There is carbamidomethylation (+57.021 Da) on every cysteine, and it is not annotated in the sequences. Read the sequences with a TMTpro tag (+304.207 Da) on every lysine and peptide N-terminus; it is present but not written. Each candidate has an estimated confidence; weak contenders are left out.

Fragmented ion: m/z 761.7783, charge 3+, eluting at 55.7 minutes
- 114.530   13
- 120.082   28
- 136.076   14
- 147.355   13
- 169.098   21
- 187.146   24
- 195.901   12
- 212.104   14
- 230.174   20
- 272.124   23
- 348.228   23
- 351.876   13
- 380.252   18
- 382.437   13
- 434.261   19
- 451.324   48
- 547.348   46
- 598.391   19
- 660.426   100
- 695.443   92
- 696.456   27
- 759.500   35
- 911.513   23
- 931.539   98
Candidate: EILVGDVGATITDPFK
Conf.: near certain, 99%
Not ruled out: n/a
Modifications: only the fixed ones
Molecular formula: C92[13C]14H173N19[15N]4O31
Calculated monoisotopic mass: 2282.3019 Da
Error: +4.9 ppm
Backbone bonds with an ion: 9 of 15
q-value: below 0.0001
Protein's organism: Mus musculus
Observed mass: 2282.313 Da
Residues whose order the peaks leave open: G5-D6, V7-I11, T12-D13
Fragment matches:
* 120.082 = imm F
* 272.124 = internal VGD
* 348.228 = y3++
* 434.261 = b1
* 451.324 = y1
* 547.348 = b2
* 598.391 = y2
* 660.426 = b3
* 695.443 = y3
* 759.500 = b4
* 911.513 = y5
* 931.539 = b6

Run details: Source organism: Mus musculus. Sample details: material: medial prefrontal cortex. Protein digestion was performed with trypsin. Spectra from Orbitrap Fusion Lumos.